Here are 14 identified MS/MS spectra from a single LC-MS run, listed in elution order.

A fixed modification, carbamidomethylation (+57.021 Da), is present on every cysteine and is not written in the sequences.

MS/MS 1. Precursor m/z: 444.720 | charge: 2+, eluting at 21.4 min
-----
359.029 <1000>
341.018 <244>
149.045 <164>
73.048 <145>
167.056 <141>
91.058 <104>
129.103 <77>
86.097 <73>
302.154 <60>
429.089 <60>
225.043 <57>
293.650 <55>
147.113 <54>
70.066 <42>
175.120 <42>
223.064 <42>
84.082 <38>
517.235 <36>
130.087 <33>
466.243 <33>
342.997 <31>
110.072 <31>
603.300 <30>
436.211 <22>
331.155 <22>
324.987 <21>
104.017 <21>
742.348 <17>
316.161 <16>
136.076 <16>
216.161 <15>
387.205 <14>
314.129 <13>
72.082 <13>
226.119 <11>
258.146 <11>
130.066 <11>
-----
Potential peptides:
* DGLHQYR | fairly confident
Monoisotopic mass: 887.4250 Da; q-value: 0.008; Protein match: Eukaryotic translation initiation factor 3 subunit A (EIF3a, D7FZL6)
Fragment annotation: [(86.097, "imm(L/I)"), (110.072, "imm(H)"), (136.076, "imm(Y)"), (175.120, "y1"), (258.146, "a3"), (302.154, "y4++"), (387.205, "y6++"), (436.211, "precursor-NH3++"), (466.243, "y3"), (603.300, "y4")]

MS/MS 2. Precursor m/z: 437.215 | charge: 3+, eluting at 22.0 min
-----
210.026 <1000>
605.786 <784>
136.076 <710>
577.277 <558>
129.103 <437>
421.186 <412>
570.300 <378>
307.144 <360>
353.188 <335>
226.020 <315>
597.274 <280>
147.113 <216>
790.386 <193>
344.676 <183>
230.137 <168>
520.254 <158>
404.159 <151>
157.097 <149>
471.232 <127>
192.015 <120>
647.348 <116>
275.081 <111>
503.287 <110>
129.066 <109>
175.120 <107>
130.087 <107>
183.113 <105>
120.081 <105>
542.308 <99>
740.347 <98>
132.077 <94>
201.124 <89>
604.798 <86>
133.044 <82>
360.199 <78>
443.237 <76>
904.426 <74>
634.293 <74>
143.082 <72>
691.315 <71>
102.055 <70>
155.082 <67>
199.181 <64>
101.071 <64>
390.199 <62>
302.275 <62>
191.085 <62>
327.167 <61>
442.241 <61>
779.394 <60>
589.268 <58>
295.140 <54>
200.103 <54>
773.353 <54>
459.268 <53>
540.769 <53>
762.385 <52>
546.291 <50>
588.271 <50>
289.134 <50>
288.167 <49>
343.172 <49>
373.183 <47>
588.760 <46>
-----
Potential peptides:
* VGREQYGVNCK | confident
Monoisotopic mass: 1308.6245 Da; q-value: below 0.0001; Protein match: NosD copper-binding protein (Esi_0395_0016, D7G073)
Fragment annotation: [(101.071, "imm(Q)"), (102.055, "imm(E)"), (129.103, "a2"), (130.087, "y1-NH3"), (133.044, "imm(C(cam))"), (136.076, "imm(Y)"), (147.113, "y1"), (157.097, "b2"), (275.081, "int. NC"), (289.134, "y2-H2O"), (307.144, "y2"), (343.172, "int. GRE"), (404.159, "y3-NH3"), (421.186, "y3"), (442.241, "b4"), (471.232, "int. GREQ"), (520.254, "y4"), (542.308, "a5"), (570.300, "b5"), (577.277, "y5"), (597.274, "y10-NH3++"), (605.786, "y10++"), (740.347, "y6"), (762.385, "a7"), (773.353, "b7-NH3"), (790.386, "b7")]

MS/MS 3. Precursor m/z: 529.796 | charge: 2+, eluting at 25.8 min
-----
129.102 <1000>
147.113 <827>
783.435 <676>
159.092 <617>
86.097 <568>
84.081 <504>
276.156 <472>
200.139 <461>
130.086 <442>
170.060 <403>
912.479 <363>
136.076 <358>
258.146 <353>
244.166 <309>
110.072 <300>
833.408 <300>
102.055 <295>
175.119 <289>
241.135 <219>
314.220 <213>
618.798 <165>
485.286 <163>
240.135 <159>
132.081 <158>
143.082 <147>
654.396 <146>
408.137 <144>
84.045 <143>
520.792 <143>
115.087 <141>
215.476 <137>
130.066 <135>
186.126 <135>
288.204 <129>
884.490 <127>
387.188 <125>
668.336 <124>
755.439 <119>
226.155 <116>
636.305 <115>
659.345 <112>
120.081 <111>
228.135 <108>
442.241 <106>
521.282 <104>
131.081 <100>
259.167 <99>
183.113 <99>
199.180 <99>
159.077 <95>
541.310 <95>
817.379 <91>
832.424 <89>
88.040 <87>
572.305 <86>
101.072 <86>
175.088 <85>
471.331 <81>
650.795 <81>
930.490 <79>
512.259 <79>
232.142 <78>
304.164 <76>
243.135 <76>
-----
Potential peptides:
* AAIRELEEK | confident
Monoisotopic mass: 1057.5768 Da; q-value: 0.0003; Protein match: 40S ribosomal protein S25 (Esi_0090_0028, D8LTW6)
Fragment annotation: [(84.045, "imm(E-H2O)"), (84.081, "imm(K-NH3)"), (86.097, "imm(L/I)"), (102.055, "imm(E)"), (115.087, "a2"), (129.102, "y1-H2O"), (130.086, "y1-NH3"), (143.082, "b2"), (147.113, "y1"), (258.146, "y2-H2O"), (276.156, "y2"), (387.188, "y3-H2O"), (520.792, "precursor-H2O++"), (521.282, "precursor-NH3++"), (541.310, "b5"), (654.396, "b6"), (755.439, "a7"), (783.435, "b7"), (884.490, "a8"), (912.479, "b8")]

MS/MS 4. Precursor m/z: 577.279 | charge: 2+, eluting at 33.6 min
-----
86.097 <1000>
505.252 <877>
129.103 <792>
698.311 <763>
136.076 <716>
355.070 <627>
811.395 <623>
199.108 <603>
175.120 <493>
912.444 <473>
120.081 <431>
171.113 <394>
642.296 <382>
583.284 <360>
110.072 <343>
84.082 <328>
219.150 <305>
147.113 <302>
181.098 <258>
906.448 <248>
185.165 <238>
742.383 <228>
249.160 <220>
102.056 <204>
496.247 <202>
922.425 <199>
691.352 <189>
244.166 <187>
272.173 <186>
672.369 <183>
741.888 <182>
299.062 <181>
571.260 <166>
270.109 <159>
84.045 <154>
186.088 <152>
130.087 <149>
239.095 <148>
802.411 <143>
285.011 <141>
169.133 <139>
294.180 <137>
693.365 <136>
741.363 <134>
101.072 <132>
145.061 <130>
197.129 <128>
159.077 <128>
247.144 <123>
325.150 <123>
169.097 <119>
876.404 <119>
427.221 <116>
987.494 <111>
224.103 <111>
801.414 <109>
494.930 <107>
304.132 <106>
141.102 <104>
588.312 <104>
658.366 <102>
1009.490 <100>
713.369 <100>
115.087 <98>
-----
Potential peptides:
* GSPTIDSSYAR | confident
Monoisotopic mass: 1152.5411 Da; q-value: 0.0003; Protein match: Aconitate hydratase (ACO, D7FQN5)
Fragment annotation: [(86.097, "imm(L/I)"), (136.076, "imm(Y)"), (145.061, "b2"), (175.120, "y1"), (224.103, "b3-H2O"), (325.150, "b4-H2O"), (427.221, "int. PTID"), (496.247, "y4"), (505.252, "y9++"), (583.284, "y5"), (698.311, "y6"), (811.395, "y7"), (912.444, "y8"), (1009.490, "y9")]

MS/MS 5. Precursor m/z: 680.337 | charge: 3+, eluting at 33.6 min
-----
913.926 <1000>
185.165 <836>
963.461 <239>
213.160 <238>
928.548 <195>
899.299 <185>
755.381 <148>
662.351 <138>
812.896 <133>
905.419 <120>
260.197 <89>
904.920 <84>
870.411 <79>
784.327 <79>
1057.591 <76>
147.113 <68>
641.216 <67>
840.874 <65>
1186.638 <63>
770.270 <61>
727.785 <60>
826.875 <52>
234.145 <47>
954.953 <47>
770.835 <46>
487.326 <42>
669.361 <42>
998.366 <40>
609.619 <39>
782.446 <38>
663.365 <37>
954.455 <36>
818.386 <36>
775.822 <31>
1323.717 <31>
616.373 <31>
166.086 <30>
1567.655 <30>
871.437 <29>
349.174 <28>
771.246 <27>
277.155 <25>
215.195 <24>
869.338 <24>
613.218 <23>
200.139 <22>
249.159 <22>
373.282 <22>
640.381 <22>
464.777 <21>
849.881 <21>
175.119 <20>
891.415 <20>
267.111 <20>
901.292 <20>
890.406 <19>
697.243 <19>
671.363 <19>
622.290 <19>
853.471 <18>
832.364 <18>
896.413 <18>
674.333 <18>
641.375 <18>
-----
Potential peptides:
* IVSDDGEHEEPSKENILK | confident
Monoisotopic mass: 2037.9855 Da; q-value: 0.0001; Protein match: Metacaspase (Esi_0024_0077, D8LJ59)
Fragment annotation: [(147.113, "y1"), (185.165, "a2"), (213.160, "b2"), (260.197, "y2"), (267.111, "int. EH"), (373.282, "y3"), (464.777, "y8++"), (487.326, "y4"), (609.619, "y16+++"), (616.373, "y5"), (662.351, "y11++"), (669.361, "int. PSKENI"), (674.333, "precursor-H2O+++"), (755.381, "y13++"), (812.896, "y14++"), (870.411, "y15++"), (890.406, "b16++"), (904.920, "y16-H2O++"), (905.419, "y16-NH3++"), (913.926, "y16++"), (928.548, "y8"), (954.455, "y17-H2O++"), (954.953, "y17-NH3++"), (963.461, "y17++"), (1057.591, "y9"), (1186.638, "y10")]

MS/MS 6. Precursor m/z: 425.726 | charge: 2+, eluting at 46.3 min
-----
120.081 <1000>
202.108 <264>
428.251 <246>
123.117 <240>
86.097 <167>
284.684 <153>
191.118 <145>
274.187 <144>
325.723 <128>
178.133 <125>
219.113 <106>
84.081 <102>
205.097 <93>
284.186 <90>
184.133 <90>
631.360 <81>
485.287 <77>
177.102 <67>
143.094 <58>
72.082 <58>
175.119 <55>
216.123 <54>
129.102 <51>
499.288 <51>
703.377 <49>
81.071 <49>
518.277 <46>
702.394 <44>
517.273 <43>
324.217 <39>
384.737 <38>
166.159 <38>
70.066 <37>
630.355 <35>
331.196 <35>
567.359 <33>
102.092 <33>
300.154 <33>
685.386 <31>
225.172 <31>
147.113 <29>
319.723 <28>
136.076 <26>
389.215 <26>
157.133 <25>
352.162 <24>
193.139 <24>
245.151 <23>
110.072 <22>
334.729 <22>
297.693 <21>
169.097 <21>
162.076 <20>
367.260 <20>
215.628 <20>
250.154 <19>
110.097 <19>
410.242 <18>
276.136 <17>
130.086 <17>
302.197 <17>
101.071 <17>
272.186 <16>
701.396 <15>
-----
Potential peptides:
* FGFAPPSK | confident
Monoisotopic mass: 849.4385 Da; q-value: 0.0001; Protein match: NAD(P)-binding domain-containing protein (Esi_0120_0054, D7FIH3)
Fragment annotation: [(70.066, "imm(P)"), (84.081, "imm(K-NH3)"), (120.081, "imm(F)"), (129.102, "y1-H2O"), (130.086, "y1-NH3"), (147.113, "y1"), (177.102, "a2"), (205.097, "b2"), (276.136, "int. GFA"), (331.196, "y3"), (352.162, "b3"), (410.242, "y4-H2O"), (428.251, "y4"), (499.288, "y5"), (703.377, "y7")]
Apparently also in the isolation window: FALQDVR/2 at m/z 424.73, with y1 175.119, b2 219.113, y2 274.187, y3 389.215, y4 517.273, y5 630.355, y6 701.396

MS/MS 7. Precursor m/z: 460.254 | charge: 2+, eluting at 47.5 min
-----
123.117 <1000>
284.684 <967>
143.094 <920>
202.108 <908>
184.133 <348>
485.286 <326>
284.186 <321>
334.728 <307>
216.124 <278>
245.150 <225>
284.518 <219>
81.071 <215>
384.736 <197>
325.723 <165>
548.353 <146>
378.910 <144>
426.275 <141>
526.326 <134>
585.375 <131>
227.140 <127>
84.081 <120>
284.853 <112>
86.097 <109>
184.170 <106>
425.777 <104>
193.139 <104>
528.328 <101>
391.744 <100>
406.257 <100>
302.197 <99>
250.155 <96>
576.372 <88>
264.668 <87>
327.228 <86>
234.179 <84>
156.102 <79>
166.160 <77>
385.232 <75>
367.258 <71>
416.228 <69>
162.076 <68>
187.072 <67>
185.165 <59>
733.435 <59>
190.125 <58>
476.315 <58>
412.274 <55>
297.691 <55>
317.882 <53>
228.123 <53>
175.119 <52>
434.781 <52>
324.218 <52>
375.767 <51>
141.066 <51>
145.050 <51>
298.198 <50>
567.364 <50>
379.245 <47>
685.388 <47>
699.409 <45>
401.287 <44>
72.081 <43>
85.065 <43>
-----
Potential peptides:
* ADGQFILR | fairly confident
Monoisotopic mass: 918.4923 Da; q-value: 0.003; Protein match: Uncharacterized protein (Esi_0430_0005, D8LN90)
Fragment annotation: [(86.097, "imm(L/I)"), (175.119, "y1"), (187.072, "b2"), (401.287, "y3"), (548.353, "y4"), (733.435, "y6")]

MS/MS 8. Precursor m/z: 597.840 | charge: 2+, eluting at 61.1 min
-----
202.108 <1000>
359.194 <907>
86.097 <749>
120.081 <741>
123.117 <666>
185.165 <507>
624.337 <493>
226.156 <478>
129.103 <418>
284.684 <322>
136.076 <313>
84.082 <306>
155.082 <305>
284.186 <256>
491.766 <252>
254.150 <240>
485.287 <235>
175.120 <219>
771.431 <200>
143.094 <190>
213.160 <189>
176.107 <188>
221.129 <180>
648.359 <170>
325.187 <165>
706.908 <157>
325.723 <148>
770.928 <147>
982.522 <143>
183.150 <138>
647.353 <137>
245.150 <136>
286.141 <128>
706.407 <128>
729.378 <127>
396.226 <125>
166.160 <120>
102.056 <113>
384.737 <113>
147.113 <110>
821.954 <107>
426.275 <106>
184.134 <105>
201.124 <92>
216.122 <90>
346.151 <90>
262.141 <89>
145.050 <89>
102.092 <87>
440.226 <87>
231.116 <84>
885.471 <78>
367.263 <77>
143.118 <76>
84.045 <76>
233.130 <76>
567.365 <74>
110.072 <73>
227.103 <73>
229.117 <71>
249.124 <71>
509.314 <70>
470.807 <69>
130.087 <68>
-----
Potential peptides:
* VLPGVAALDPKD | fairly confident
Monoisotopic mass: 1193.6656 Da; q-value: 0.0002; Protein match: Phosphoglycerate kinase (PGK, D8LEV5)
Fragment annotation: [(84.082, "imm(K-NH3)"), (86.097, "imm(L/I)"), (185.165, "a2"), (213.160, "b2"), (254.150, "int. PGV"), (262.141, "y2"), (325.187, "int. PGVA"), (359.194, "y3"), (396.226, "int. PGVAA"), (491.766, "y10++"), (509.314, "int. PGVAAL"), (729.378, "y7"), (885.471, "y9"), (982.522, "y10")]

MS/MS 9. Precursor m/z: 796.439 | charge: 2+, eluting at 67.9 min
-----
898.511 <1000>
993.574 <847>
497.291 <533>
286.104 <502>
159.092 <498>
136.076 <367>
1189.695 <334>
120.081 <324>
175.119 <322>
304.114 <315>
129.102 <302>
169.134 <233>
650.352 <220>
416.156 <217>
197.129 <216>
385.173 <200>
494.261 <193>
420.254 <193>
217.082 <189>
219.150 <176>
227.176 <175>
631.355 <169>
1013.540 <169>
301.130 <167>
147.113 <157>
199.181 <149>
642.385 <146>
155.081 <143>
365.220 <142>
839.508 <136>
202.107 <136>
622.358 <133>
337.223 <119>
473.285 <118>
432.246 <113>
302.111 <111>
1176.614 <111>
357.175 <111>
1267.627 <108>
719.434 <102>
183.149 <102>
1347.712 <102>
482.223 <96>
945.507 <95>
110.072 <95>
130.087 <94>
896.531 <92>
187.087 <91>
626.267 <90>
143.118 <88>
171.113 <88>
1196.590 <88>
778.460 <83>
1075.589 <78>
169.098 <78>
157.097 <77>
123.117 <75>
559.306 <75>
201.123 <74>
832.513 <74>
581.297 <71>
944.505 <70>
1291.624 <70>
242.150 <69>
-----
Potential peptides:
* TDSVPVPGPPSLAGGLK | fairly confident
Monoisotopic mass: 1590.8617 Da; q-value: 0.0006; Protein match: Protein disulfide-isomerase (Esi_0000_0146, D8LB12)
Fragment annotation: [(129.102, "y1-H2O"), (130.087, "y1-NH3"), (147.113, "y1"), (217.082, "b2"), (242.150, "int. LAG"), (286.104, "b3-H2O"), (304.114, "b3"), (385.173, "b4-H2O"), (420.254, "y9++"), (482.223, "b5-H2O"), (497.291, "y11++"), (581.297, "b6-H2O"), (839.508, "y9"), (993.574, "y11"), (1189.695, "y13")]

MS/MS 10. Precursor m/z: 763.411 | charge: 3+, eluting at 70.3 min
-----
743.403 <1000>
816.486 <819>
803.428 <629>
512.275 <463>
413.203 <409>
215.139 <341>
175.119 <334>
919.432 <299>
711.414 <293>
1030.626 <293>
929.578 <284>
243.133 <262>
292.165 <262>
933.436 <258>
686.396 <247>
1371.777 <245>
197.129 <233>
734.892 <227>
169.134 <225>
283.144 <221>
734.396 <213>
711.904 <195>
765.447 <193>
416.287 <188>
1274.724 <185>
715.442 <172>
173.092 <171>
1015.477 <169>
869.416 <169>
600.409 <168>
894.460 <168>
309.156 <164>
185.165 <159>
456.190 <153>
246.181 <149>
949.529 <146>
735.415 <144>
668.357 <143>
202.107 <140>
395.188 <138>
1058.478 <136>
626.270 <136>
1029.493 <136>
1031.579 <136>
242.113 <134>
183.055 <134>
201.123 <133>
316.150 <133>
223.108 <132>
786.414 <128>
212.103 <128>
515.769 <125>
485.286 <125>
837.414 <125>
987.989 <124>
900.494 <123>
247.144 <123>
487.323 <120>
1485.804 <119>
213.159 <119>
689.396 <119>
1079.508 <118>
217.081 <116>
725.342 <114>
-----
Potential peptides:
* YKPVSEVPPNM[+15.9949]TITDIAGLVK | confident
Monoisotopic mass: 2287.2134 Da; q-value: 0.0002; Protein match: Obg-like ATPase 1 (OLA1, D8LSE9)
Fragment annotation: [(246.181, "y2"), (292.165, "b2"), (309.156, "int. PPN"), (316.150, "int. VSE"), (413.203, "int. PVSE"), (416.287, "y4"), (456.190, "int. PPNM[+15.9949]"), (487.323, "y5"), (512.275, "int. PVSEV"), (600.409, "y6"), (715.442, "y7"), (734.396, "y14-H2O++"), (734.892, "y14-NH3++"), (743.403, "y14++"), (786.414, "b7-NH3"), (803.428, "b7"), (816.486, "y8"), (900.494, "b8"), (929.578, "y9"), (1030.626, "y10"), (1485.804, "y14")]

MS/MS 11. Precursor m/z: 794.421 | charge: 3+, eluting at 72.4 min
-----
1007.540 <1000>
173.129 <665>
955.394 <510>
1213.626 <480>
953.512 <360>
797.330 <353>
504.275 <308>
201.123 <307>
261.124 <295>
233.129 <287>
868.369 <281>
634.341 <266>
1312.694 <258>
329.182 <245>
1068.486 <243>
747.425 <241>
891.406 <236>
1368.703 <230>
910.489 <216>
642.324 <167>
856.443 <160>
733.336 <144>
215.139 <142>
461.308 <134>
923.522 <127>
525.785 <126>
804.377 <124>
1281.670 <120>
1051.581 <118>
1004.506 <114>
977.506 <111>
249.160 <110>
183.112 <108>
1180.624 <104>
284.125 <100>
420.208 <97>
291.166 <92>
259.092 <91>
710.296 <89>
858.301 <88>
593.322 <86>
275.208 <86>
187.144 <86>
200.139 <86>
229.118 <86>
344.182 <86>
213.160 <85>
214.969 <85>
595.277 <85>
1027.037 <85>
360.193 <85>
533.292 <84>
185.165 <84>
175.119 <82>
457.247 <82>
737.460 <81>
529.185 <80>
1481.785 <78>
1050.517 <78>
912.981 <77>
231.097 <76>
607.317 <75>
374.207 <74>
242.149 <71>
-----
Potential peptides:
* SLQVELTELSTEQADYISVKK | confident
Monoisotopic mass: 2380.2373 Da; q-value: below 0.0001; Protein match: Adenosylhomocysteinase (SAH1, D7G8Q4)
Fragment annotation: [(173.129, "a2"), (183.112, "b2-H2O"), (201.123, "b2"), (275.208, "y2"), (329.182, "b3"), (344.182, "int. ELT"), (461.308, "y4"), (737.460, "y6"), (856.443, "y15++"), (912.981, "y16++"), (923.522, "y8"), (977.506, "y17++"), (1027.037, "y18++"), (1051.581, "y9"), (1180.624, "y10"), (1281.670, "y11"), (1368.703, "y12"), (1481.785, "y13")]
Apparently also in the isolation window: YLEVHPTLPYVLSASDDM[+15.9949]SVK/3 at m/z 794.06, with y5 595.277, b5 642.324, y7 797.330, y8 868.369, b8 953.512, y10 1068.486, b10 1213.626, b11 1312.694

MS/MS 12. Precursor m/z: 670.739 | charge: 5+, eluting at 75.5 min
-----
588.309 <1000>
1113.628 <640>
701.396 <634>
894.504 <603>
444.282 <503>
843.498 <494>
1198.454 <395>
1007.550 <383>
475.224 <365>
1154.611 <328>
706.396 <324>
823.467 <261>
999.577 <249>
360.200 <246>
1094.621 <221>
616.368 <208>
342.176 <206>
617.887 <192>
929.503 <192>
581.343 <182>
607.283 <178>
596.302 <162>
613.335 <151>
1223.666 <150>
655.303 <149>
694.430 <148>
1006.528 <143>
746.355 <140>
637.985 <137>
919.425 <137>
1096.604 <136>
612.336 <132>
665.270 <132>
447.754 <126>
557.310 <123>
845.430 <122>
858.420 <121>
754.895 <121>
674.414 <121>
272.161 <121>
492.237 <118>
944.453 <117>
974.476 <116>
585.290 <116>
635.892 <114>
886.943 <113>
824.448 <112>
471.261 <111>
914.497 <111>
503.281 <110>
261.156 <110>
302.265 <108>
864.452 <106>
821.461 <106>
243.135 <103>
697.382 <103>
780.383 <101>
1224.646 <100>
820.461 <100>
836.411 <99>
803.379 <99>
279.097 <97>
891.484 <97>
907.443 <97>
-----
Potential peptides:
* NNITGLVDYM[+15.9949]KNPTTYDGLESIAEIHPSIK | fairly confident
Monoisotopic mass: 3348.6548 Da; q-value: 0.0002; Protein match: Photosystem II extrinsic protein V (psbV, D1J771)
Fragment annotation: [(272.161, "int. ITG"), (342.176, "b3"), (444.282, "y4"), (447.754, "y8++"), (581.343, "y5"), (596.302, "b6-NH3"), (612.336, "y11++"), (613.335, "b6"), (694.430, "y6"), (697.382, "y13++"), (754.895, "y14++"), (780.383, "b14-H2O++"), (823.467, "y7"), (886.943, "y16++"), (894.504, "y8"), (1094.621, "y10"), (1223.666, "y11")]

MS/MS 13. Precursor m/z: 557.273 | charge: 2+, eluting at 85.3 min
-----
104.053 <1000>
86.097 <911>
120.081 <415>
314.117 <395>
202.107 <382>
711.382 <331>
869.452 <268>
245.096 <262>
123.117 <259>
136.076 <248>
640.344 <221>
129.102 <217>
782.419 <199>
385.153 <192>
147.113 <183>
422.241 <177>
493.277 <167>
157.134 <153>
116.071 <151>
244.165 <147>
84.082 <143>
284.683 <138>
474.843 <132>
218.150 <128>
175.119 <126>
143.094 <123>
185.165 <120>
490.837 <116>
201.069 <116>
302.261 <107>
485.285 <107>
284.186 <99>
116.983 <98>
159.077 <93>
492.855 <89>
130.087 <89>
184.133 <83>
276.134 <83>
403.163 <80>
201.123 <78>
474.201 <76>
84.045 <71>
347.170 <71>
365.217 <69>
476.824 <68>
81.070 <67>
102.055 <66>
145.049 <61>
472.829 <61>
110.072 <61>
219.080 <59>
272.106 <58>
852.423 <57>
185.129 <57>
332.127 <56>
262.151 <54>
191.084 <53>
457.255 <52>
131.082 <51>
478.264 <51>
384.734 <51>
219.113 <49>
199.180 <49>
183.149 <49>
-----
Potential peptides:
* [+42.0106]-AMSAAFAGFAK | confident
Monoisotopic mass: 1112.5325 Da; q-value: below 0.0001; Protein match: Uncharacterized protein (Esi_0035_0076, D7FYU4)
Fragment annotation: [(84.082, "imm(K-NH3)"), (104.053, "imm(M)"), (120.081, "imm(F)"), (129.102, "y1-H2O"), (130.087, "y1-NH3"), (131.082, "int. SA-CO"), (147.113, "y1"), (159.077, "int. SA"), (191.084, "int. MS-CO"), (201.069, "int. MS-H2O"), (201.123, "y2-NH3"), (218.150, "y2"), (219.080, "int. MS"), (219.113, "int. AF"), (245.096, "b2"), (276.134, "int. FAG"), (314.117, "b3-H2O"), (332.127, "b3"), (347.170, "int. AFAG"), (365.217, "y3"), (385.153, "b4-H2O"), (403.163, "b4"), (422.241, "y4"), (474.201, "b5"), (493.277, "y5"), (640.344, "y6"), (711.382, "y7"), (782.419, "y8"), (852.423, "y9-NH3"), (869.452, "y9")]

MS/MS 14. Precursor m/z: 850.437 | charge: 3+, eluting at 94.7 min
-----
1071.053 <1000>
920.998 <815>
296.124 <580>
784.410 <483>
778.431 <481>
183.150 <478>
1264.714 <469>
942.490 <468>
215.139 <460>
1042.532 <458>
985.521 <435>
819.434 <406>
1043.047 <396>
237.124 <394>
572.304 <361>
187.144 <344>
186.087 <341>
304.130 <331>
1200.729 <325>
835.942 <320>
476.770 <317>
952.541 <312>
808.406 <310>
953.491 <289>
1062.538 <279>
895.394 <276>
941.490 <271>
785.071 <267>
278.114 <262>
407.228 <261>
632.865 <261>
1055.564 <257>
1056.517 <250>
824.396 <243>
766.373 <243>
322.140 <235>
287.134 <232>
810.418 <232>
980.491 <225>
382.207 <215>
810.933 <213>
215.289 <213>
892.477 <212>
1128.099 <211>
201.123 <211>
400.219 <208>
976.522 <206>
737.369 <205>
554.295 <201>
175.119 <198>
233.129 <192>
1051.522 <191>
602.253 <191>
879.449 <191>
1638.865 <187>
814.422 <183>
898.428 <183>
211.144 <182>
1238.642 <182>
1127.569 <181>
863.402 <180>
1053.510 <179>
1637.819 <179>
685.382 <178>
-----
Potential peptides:
* [-17.0265]-QSPLGNEGIDYLVLDIPEQGPRR | fairly confident
Monoisotopic mass: 2548.2922 Da; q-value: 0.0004; Protein match: Uncharacterized protein (Esi_0099_0098, D8LUC9)
Fragment annotation: [(175.119, "y1"), (278.114, "b3-H2O"), (296.124, "b3"), (382.207, "int. PLGN"), (476.770, "y8++"), (778.431, "y13++"), (835.942, "y14++"), (920.998, "y16++"), (952.541, "y8"), (976.522, "y17-H2O++"), (985.521, "y17++"), (1042.532, "y18++"), (1062.538, "y19-NH3++"), (1071.053, "y19++")]

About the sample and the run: Biological source: Ectocarpus siliculosus. Recorded for this sample: strain: Ec32; material: histones from isolated nuclei; extract: acid-extracted histones, SDS-PAGE gel band, protease digest. Enzyme used for proteolysis: trypsin. Fragmentation by HCD; spectra measured on Q Exactive HF-X.